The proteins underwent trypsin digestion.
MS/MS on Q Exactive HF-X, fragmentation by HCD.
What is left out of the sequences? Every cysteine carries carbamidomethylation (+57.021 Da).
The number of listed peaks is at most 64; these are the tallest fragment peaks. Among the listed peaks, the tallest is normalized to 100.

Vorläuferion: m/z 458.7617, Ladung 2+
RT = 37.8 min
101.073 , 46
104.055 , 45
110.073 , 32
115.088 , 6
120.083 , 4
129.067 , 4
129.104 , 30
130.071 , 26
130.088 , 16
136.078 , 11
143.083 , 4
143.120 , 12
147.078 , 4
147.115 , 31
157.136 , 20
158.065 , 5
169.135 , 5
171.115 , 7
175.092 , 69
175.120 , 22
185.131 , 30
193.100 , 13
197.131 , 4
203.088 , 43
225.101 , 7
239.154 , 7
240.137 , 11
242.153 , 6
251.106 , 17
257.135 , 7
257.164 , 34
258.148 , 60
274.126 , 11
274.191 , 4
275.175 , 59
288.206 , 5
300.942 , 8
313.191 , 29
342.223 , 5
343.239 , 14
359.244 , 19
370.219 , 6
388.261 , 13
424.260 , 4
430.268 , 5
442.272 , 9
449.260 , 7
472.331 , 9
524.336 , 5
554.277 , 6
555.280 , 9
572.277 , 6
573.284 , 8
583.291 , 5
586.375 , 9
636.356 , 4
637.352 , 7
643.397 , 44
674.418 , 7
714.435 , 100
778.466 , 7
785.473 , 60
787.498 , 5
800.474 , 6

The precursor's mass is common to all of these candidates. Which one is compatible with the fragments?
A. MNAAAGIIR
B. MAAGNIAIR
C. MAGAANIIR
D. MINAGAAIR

Option: B; peptide: MAAGNIAIR. Matched b and y fragment ions: 3 for A, 10 for B, 6 for C and 4 for D.

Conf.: firm
Marked peaks: Imm-M = 104.055, a2 = 175.092, y1 = 175.120, b2 = 203.088, b3 = 274.126, y2 = 288.206, y3 = 359.244, y4 = 472.331, y5 = 586.375, y6 = 643.397, y7 = 714.435, y8 = 785.473